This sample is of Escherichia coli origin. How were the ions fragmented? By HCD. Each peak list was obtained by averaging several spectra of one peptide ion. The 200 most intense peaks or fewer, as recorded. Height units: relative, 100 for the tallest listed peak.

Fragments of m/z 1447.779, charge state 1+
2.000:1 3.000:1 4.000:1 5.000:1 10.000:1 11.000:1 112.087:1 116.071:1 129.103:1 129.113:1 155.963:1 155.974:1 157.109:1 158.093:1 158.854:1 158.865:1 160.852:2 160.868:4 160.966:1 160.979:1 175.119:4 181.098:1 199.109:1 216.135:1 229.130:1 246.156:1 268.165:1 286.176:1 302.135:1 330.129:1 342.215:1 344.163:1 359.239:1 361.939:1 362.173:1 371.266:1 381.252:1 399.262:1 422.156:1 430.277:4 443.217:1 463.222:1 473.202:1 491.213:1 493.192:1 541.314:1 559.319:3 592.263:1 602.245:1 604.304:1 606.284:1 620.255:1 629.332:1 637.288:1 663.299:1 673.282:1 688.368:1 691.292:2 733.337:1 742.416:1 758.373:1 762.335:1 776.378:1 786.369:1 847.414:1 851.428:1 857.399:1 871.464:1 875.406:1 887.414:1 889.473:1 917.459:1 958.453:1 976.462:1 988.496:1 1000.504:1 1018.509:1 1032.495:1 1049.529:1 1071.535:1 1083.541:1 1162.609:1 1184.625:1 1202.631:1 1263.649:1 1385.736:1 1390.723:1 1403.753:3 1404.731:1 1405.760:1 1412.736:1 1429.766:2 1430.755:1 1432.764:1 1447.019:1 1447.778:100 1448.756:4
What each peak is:
175.119  y1 +R
246.156  y2 +A
359.239  y3 +I
430.277  y4 +A
559.319  y5 +E
688.368  y6 +E
851.428  y7 +Y
1049.529  y9 +PT
1162.609  y10 +L
1263.649  y11 +T
286.176  b3 +LAT
399.262  b4 +L
889.473  b8
1018.509  b9 +E
1202.631  b11 +AI
157.109  y1-H2O
1032.495  y9-NH3
742.416  b7-H2O
1000.504  b9-H2O
1071.535  b10-H2O
1184.625  b11-H2O
371.266  a4
1429.766  prec-H2O
1447.778  prec
181.098  internal PT-H2O
199.109  internal PT
330.129  internal EEA
344.163  internal PTY-H2O
362.173  internal PTY
422.156  internal YEE
443.217  internal EEAI
491.213  internal PTYE
493.192  internal YEEA
620.255  internal PTYEE
691.292  internal PTYEEA
112.087  imm R-NH3
129.113  imm R
1430.755  prec-H2O isotope
Call: LATLPTYEEAIAR (0.99)
Modified residues: none; Monoisotopic mass: 1446.7718 Da; Explained intensity: 84%; Cleavages seen: 10 of 12; Protein's organism: Escherichia coli; Stretches of unproven order: L1-A2, P5-T6